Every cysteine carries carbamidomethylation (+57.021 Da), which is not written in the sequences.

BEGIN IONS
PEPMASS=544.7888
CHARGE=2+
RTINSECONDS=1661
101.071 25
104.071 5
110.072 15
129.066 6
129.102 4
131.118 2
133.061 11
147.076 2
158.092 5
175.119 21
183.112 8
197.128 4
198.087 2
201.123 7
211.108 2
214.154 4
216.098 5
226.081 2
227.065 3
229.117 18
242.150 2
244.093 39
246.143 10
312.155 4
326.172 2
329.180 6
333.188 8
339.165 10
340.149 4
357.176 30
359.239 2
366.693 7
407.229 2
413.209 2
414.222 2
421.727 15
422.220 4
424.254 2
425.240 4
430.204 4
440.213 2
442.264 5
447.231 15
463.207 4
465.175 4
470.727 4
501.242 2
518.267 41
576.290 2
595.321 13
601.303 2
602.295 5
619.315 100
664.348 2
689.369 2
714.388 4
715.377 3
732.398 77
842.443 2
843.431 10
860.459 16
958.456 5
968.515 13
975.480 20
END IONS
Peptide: LDQLTANSAR [0.99]
Molecular formula: C44H77N15O17
Intensity explained: 75%
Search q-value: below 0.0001
Measured neutral mass: 1087.563 Da
Order taken from the database: S8-A9
What each peak is: 619.315 = y6+ | 732.398 = y7+ | 518.267 = y5+ | 244.093 = int DQ | 357.176 = b3+ | 101.071 = immonium Q | 175.119 = y1+ | 975.480 = y9+ | 229.117 = b2+ | 860.459 = y8+ | 421.727 = y8-H2O++ | 447.231 = y4+ | 339.165 = b3-H2O+ | 333.188 = y3+ | 201.123 = a2+ | 329.180 = a3+ | 158.092 = y1-NH3+ | 958.456 = y9-NH3+ | 216.098 = int DQ-CO | 430.204 = y4-NH3+ | 714.388 = y7-H2O+ | 422.220 = y8-NH3++ | 340.149 = b3-NH3+ | 214.154 = int QL-CO | 715.377 = y7-NH3+ | 601.303 = y6-H2O+ | 501.242 = y5-NH3+ | 842.443 = y8-H2O+ | 242.150 = int QL | 211.108 = b2-H2O+

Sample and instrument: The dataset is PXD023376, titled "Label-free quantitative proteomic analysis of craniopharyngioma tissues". Material from Homo sapiens was analysed. Sample conditions: material: tumor tissue; clinical group: adamantinomatous craniopharyngioma. The digest was prepared with trypsin. Fragmentation: HCD; instrument: Q Exactive Plus.